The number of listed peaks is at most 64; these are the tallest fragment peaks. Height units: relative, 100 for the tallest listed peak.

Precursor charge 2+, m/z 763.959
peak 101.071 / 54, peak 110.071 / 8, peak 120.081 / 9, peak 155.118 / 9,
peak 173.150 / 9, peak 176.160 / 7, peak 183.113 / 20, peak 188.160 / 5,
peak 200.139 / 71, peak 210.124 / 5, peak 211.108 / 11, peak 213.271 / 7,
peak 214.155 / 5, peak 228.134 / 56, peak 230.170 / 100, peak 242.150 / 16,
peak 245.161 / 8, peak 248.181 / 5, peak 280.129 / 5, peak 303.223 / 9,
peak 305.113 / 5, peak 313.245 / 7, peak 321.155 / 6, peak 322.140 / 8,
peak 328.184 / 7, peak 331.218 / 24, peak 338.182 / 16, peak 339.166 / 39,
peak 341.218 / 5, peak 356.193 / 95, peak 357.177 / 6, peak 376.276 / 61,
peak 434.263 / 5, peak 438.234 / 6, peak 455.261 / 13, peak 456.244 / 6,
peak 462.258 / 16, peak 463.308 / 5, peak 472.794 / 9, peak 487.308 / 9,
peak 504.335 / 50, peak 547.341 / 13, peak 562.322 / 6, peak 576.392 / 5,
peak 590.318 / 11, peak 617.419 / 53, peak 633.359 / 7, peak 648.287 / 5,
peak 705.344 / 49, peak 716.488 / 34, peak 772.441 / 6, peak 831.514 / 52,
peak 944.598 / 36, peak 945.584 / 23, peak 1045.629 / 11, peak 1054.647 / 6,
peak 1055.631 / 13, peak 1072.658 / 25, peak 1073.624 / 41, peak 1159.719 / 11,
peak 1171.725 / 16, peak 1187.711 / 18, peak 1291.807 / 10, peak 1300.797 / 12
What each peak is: 376.276 y1 +K(+229.16) | 504.335 y2 +Q | 617.419 y3 +L | 716.488 y4 +V | 831.514 y5 +D | 944.598 y6 +I | 1072.658 y7 +Q | 1171.725 y8 +V | 228.134 b2 +NL | 356.193 b3 +Q | 455.261 b4 +V | 487.308 y2-NH3 | 1054.647 y7-H2O | 1055.631 y7-NH3 | 210.124 b2-H2O | 211.108 b2-NH3 | 338.182 b3-H2O | 339.166 b3-NH3 | 438.234 b4-NH3 | 200.139 a2 | 214.155 int(LQ-CO) | 242.150 int(LQ) | 328.184 int(IDV) | 341.218 int(LQV) | 357.177 int(QID) | 456.244 int(VQID) | 101.071 imm. Q | 230.170 intact tag
Match: NLQVQIDVLQK(+229.16) (confident, 99%)
Modified residues: a TMT 6/10/11-plex tag on K11; Formula: C65[13C]4H120N17[15N]O20; Calculated monoisotopic mass: 1525.9031 Da; Matched intensity: 68%; Cleavages seen: 9 of 10; Organism: Homo sapiens; Measured neutral mass: 1525.903 Da; Order not fixed by the main ion series: N1-L2

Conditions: Sample organism: Homo sapiens. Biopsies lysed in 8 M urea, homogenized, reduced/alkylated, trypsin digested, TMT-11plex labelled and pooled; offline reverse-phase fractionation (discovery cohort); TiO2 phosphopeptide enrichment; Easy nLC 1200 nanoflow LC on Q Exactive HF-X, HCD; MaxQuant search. The sample: material: esophageal biopsy; multiplexed: Barrett's esophagus, paired adjacent normal and non-Barrett's control biopsies. Enzymatic digestion was performed using trypsin. Source instrument: Q Exactive HF-X. The software merged each recognised isotope cluster into one peak at charge 1.